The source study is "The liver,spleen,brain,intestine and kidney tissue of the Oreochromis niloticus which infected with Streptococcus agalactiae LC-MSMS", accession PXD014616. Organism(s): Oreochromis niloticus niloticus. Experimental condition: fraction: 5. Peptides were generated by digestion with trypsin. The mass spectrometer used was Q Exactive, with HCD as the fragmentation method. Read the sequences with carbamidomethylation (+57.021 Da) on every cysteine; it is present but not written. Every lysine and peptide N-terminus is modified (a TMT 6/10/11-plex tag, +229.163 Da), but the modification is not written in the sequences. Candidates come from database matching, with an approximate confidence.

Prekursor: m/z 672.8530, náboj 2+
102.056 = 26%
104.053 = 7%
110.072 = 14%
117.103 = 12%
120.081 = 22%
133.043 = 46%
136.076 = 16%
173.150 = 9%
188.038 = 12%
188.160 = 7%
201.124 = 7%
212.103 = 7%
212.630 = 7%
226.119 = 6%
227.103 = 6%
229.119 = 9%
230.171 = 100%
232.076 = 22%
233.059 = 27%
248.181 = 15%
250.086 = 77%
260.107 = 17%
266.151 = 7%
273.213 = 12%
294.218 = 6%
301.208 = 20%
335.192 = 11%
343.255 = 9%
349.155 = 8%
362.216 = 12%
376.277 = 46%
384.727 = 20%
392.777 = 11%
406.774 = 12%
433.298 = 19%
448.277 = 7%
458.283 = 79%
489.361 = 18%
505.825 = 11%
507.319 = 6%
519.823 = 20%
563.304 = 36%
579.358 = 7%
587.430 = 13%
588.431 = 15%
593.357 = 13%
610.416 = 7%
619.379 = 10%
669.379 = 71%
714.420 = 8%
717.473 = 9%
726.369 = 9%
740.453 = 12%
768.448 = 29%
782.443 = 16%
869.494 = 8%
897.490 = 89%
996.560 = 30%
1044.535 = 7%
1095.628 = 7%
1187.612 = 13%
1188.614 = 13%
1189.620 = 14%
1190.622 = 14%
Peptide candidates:
* LDPNVEVVCA (prob. 90%)
Mods: only the fixed ones | Elemental formula: C55[13C]4H98N13[15N]O19S | Theoretical neutral mass: 1343.6958 Da | Mass error: -3.2 ppm | Backbone bonds with an ion: 7 of 9 | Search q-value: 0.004 | Protein match: Triosephosphate isomerase (TPI1, A0A669F7U7) | Residues: 32-41 | Precursor neutral mass: 1343.691 Da | Order not shown by the fragments: P3-N4, C9-A10
Fragment assignments:
102.056 = 26% (immonium E)
104.053 = 7% (n/a)
110.072 = 14% (n/a)
117.103 = 12% (n/a)
120.081 = 22% (n/a)
133.043 = 46% (immonium C(cam))
136.076 = 16% (n/a)
173.150 = 9% (n/a)
188.038 = 12% (n/a)
188.160 = 7% (n/a)
201.124 = 7% (n/a)
212.103 = 7% (n/a)
212.630 = 7% (n/a)
226.119 = 6% (n/a)
227.103 = 6% (n/a)
229.119 = 9% (n/a)
230.171 = 100% (whole tag)
232.076 = 22% (y2-H2O)
233.059 = 27% (n/a)
248.181 = 15% (n/a)
250.086 = 77% (y2)
260.107 = 17% (n/a)
266.151 = 7% (n/a)
273.213 = 12% (n/a)
294.218 = 6% (n/a)
301.208 = 20% (n/a)
335.192 = 11% (n/a)
343.255 = 9% (b1)
349.155 = 8% (y3)
362.216 = 12% (n/a)
376.277 = 46% (n/a)
384.727 = 20% (n/a)
392.777 = 11% (n/a)
406.774 = 12% (n/a)
433.298 = 19% (n/a)
448.277 = 7% (n/a)
458.283 = 79% (b2)
489.361 = 18% (n/a)
505.825 = 11% (n/a)
507.319 = 6% (n/a)
519.823 = 20% (n/a)
563.304 = 36% (n/a)
579.358 = 7% (n/a)
587.430 = 13% (n/a)
588.431 = 15% (n/a)
593.357 = 13% (n/a)
610.416 = 7% (n/a)
619.379 = 10% (n/a)
669.379 = 71% (b4)
714.420 = 8% (n/a)
717.473 = 9% (n/a)
726.369 = 9% (n/a)
740.453 = 12% (a5)
768.448 = 29% (b5)
782.443 = 16% (n/a)
869.494 = 8% (a6)
897.490 = 89% (b6)
996.560 = 30% (b7)
1044.535 = 7% (n/a)
1095.628 = 7% (b8)
1187.612 = 13% (n/a)
1188.614 = 13% (n/a)
1189.620 = 14% (n/a)
1190.622 = 14% (n/a)